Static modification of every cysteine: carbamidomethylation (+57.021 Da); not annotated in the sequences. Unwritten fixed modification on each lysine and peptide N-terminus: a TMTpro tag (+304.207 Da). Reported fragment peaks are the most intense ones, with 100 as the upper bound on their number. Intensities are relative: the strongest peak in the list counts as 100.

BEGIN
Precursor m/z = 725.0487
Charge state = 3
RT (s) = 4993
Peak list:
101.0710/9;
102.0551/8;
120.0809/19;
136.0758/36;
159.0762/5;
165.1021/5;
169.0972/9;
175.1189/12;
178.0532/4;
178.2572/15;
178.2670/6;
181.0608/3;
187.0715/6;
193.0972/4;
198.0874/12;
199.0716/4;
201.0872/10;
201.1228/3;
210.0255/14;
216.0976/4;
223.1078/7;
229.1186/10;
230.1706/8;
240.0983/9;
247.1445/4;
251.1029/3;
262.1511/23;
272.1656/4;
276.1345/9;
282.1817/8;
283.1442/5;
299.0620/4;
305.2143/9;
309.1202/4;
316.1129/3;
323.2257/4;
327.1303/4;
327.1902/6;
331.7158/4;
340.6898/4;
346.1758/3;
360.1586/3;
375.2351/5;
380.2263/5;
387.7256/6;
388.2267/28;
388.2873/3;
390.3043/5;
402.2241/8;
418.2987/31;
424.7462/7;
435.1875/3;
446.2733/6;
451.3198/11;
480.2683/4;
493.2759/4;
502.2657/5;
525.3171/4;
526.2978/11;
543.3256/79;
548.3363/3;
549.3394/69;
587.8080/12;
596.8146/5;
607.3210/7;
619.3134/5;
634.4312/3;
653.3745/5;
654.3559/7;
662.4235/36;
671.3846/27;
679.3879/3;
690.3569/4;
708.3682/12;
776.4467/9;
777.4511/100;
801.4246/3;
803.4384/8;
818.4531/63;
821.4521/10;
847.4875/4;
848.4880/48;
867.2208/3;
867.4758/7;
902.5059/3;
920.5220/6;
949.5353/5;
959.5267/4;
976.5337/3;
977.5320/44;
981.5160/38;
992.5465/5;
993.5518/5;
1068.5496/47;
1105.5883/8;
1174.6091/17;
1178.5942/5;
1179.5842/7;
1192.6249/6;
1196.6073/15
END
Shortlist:
1. LMIDAEQSYFQPAISR [0.99]
Modifications: only the fixed ones | Elemental formula: C91[13C]7H154N22[15N]2O29S | Theoretical neutral mass: 2172.1210 Da | Mass error: +1.5 ppm | Bond coverage: 15 of 15 | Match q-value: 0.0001 | Source protein: Proline dehydrogenase 1, mitochondrial (Prodh, Q9WU79) | Neutral mass: 2172.124 Da
Identified fragments: 175.1189 (y1) | 262.1511 (y2) | 375.2351 (y3) | 446.2733 (y4) | 543.3256 (y5) | 272.1656 (y5^2) | 671.3846 (y6) | 818.4531 (y7) | 981.5160 (y8) | 1068.5496 (y9) | 1196.6073 (y10) | 418.2987 (b1) | 549.3394 (b2) | 662.4235 (b3) | 777.4511 (b4) | 848.4880 (b5) | 977.5320 (b6) | 1105.5883 (b7) | 1192.6249 (b8) | 525.3171 (y5-H2O) | 526.2978 (y5-NH3) | 653.3745 (y6-H2O) | 654.3559 (y6-NH3) | 327.1902 (y6-H2O^2) | 801.4246 (y7-NH3) | 1178.5942 (y10-H2O) | 1179.5842 (y10-NH3) | 959.5267 (b6-H2O) | 1174.6091 (b8-H2O) | 390.3043 (a1) | 634.4312 (a3) | 949.5353 (a6) | 159.0762 (internal DA-CO) | 169.0972 (internal PA) | 187.0715 (internal DA) | 198.0874 (internal QS-H2O) | 201.0872 (internal AE) | 201.1228 (internal IS) | 216.0976 (internal QS) | 223.1078 (internal SY-CO) | 229.1186 (internal ID) | 251.1029 (internal SY) | 276.1345 (internal FQ) | 282.1817 (internal PAI) | 316.1129 (internal DAE) | 360.1586 (internal MID) | 101.0710 (imm. Q) | 102.0551 (imm. E) | 120.0809 (imm. F) | 136.0758 (imm. Y) | 305.2143 (tag ion)

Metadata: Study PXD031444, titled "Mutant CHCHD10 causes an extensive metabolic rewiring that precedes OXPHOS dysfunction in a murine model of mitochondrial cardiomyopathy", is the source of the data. Derived from Mus musculus. Sample conditions: material: heart. Protease: trypsin. How were the spectra acquired? On Orbitrap Fusion Lumos, using HCD.